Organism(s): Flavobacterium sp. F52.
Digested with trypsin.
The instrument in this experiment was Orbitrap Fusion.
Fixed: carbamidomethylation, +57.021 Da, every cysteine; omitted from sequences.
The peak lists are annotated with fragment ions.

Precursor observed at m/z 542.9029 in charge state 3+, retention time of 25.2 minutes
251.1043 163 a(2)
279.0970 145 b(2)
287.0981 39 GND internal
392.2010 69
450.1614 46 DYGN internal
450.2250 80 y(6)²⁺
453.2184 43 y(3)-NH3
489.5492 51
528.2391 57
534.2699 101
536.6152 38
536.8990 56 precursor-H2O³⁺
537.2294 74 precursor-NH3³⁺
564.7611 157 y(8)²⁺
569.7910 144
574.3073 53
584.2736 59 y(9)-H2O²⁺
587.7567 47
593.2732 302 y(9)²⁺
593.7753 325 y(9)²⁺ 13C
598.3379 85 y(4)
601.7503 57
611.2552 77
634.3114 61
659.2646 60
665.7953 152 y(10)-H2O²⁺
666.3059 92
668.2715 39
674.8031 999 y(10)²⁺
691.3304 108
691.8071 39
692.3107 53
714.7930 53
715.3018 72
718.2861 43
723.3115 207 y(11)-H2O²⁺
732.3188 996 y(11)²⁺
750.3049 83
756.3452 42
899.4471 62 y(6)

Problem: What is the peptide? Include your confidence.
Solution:
1. YDYGNDWDKWHK 99%

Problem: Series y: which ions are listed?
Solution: y4, y6, y8, y9, y10 and y11.

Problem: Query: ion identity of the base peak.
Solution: m/z 674.8031 is y(10)²⁺: the last 10 residues (YGNDWDKWHK), charge 2+.

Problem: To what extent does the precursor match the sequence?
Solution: Calculation gives m/z 542.9039, hence an error of -1.9 ppm.